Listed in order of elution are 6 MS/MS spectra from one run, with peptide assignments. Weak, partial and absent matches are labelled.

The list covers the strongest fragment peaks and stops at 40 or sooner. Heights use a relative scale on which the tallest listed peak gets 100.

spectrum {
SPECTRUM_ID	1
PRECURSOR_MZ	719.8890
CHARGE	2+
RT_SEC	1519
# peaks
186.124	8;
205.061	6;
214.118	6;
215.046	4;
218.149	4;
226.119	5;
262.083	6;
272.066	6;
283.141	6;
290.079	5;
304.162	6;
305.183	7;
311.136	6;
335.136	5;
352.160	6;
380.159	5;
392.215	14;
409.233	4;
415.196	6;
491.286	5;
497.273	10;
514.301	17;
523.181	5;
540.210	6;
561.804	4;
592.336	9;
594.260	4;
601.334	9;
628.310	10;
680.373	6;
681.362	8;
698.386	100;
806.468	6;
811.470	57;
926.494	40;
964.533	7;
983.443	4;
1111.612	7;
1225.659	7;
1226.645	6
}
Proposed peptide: VNNK(cam)DLPSPIER
Confidence: favoured
Observed mass: 1437.763 Da
Peaks accounted for: 698.386 (y(6)), 811.470 (y(7)), 926.494 (y(8)), 514.301 (y(4)), 628.310 (b(5)), 497.273 (y(4)-NH3), 601.334 (y(5)), 681.362 (y(6)-NH3), 186.124 (a(2)), 1225.659 (y(10)), 1111.612 (y(9)), 304.162 (y(2)), 415.196 (NK(cam)D internal), 680.373 (y(6)-H2O), 214.118 (b(2)), 311.136 (b(3)-NH3)

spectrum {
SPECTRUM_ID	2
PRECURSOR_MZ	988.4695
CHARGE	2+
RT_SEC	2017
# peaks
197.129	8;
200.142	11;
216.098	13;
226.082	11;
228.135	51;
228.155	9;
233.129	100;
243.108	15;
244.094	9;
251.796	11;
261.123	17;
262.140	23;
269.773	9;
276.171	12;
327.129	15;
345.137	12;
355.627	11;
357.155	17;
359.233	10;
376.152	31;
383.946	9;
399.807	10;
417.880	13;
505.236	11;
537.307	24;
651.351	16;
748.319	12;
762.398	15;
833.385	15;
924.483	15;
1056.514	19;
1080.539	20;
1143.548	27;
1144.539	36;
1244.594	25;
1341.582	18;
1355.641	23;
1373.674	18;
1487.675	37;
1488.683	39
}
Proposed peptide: INPYN(deam)GATSYNQNFKDK selected as M+1
Confidence: probable
Elemental formula: C87H127N23O30
Calculated mass: 1973.9119 Da
Observed mass: 1974.924 Da (M+1 peak)
Residues the ladder does not order: I1-N2, P3-Y4, N5-A7, Y10-Q12, F14-K15, D16-K17
Peaks accounted for: 228.135 (b(2)), 1488.683 (y(13) iso1), 1487.675 (y(13)), 376.152 (PYN(deam) internal), 1143.548 (y(9)), 1244.594 (y(10)), 537.307 (y(4)), 262.140 (y(2)), 1355.641 (y(12)-NH3), 1056.514 (y(8)), 357.155 (NQN internal), 651.351 (y(5)), 200.142 (a(2)), 244.094 (N(deam)GA internal)

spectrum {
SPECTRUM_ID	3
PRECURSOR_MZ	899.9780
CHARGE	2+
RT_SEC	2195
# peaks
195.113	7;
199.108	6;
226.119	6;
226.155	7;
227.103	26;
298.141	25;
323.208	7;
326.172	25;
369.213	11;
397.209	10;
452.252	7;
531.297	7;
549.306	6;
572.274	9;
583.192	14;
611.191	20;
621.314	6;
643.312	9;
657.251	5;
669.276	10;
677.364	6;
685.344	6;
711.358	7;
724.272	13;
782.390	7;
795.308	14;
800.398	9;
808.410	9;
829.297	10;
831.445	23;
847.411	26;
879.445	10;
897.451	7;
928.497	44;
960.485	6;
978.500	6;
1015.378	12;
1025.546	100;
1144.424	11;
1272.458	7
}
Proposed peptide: APQ(deam)VYTIPPPKEQMAK
Confidence: probable
Elemental formula: C82H131N19O24S
Calculated mass: 1797.9335 Da
Precursor mass error: +4.4 ppm
Observed mass: 1797.941 Da
Residues the ladder does not order: A1-Q3, Y5-I7, P10-K16
Peaks accounted for: 1025.546 (y(9)), 928.497 (y(8)), 298.141 (b(3)), 326.172 (PQ(deam)V internal), 831.445 (y(7)), 369.213 (a(4)), 397.209 (b(4)), 643.312 (b(6)-H2O), 452.252 (PPKE internal), 323.208 (PPK internal), 711.358 (PPKEQM internal), 677.364 (PPPKEQ internal), 549.306 (PPPKE internal)

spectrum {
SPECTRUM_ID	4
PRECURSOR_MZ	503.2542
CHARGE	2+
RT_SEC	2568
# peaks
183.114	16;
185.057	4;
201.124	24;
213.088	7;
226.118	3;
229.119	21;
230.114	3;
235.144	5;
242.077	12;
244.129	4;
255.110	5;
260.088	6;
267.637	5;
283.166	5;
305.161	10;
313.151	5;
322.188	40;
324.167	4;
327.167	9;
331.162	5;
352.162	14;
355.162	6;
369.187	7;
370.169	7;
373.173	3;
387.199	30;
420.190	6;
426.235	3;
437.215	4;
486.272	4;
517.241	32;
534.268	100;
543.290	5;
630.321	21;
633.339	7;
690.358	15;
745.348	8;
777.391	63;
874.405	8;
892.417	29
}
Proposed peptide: LDSGVPDRF
Confidence: secure
Elemental formula: C44H68N12O15
Calculated mass: 1004.4927 Da
Precursor mass error: +1.1 ppm
Observed mass: 1004.494 Da
Residues the ladder does not order: R8-F9
Peaks accounted for: 534.268 (y(4)), 777.391 (y(7)), 322.188 (y(2)), 517.241 (y(4)-NH3), 892.417 (y(8)), 201.124 (a(2)), 229.119 (b(2)), 690.358 (y(6)), 242.077 (DSG-H2O internal), 305.161 (y(2)-NH3), 874.405 (y(8)-H2O), 633.339 (y(5)), 213.088 (PD internal), 369.187 (PDR internal), 355.162 (b(4)-H2O), 420.190 (y(3)-NH3), 260.088 (DSG internal), 267.637 (y(4)++), 244.129 (SGV internal), 437.215 (y(3)), 226.118 (SGV-H2O internal), 373.173 (b(4))

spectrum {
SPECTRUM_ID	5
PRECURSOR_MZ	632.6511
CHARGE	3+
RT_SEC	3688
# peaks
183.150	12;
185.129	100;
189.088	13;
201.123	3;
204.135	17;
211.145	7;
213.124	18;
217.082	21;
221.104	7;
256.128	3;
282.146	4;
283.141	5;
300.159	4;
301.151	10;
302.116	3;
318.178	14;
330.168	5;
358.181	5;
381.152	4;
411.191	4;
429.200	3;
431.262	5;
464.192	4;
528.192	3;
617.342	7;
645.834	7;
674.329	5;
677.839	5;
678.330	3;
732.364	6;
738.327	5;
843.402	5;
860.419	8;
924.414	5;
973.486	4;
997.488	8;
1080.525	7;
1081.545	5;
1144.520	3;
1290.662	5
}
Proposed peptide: (+26)-SVSELPIM(ox)HQDWLNGK
Confidence: probable
Calculated mass: 1894.9247 Da
Precursor mass error: +3.5 ppm
Observed mass: 1894.931 Da
Residues the ladder does not order: S1-V2, P6-I7, G15-K16
Peaks accounted for: 185.129 (a(2)), 217.082 (SE internal), 213.124 (b(2)), 204.135 (y(2)), 318.178 (y(3)), 189.088 (SE-CO internal), 183.150 (LP-CO internal), 301.151 (y(3)-NH3), 860.419 (y(7)), 997.488 (y(8)), 1080.525 (y(9)-CH4SO), 211.145 (LP internal), 645.834 (y(11)-CH4SO++), 617.342 (y(5)), 732.364 (y(6)), 1290.662 (y(11)-CH4SO), 431.262 (y(4)), 358.181 (PIM(ox) internal), 677.839 (y(11)++), 738.327 (PIM(ox)HQD internal), 330.168 (SEL internal), 843.402 (y(7)-NH3), 300.159 (b(3)), 381.152 (HQD internal), 282.146 (b(3)-H2O), 411.191 (b(4)-H2O), 429.200 (b(4)), 1144.520 (y(9)), 302.116 (DW internal), 528.192 (M(ox)HQD internal)

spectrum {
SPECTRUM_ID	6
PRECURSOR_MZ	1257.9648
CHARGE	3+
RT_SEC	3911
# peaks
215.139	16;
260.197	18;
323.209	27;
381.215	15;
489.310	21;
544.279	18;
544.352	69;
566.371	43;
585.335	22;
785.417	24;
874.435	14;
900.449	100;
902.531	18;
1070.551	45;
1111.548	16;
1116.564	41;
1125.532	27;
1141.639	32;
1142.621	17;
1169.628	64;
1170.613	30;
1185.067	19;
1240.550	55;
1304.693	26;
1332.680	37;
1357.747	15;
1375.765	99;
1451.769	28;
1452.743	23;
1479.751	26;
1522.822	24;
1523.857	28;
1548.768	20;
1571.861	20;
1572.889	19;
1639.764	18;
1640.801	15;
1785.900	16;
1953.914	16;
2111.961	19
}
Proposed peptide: ISRVEAEDLGVYYC(cam)FQGSHFPYTFGGGTKLEIK selected as M+3
Confidence: probable
Elemental formula: C173H254N42O51S
Calculated mass: 3767.8294 Da
Observed mass: 3770.873 Da (M+3 peak)
Residues the ladder does not order: I1-E5, A6-E7, L9-G10, Y13-F24, G25-E31, I32-K33
Peaks accounted for: 900.449 (b(8)), 1169.628 (b(11)), 1070.551 (b(10)), 1332.680 (b(12)), 1304.693 (a(12)), 785.417 (b(7)), 585.335 (b(5)), 902.531 (y(9)), 260.197 (y(2))

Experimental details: Proteolysis was carried out with trypsin. The measurements used Q Exactive as the mass spectrometer and HCD for fragmentation.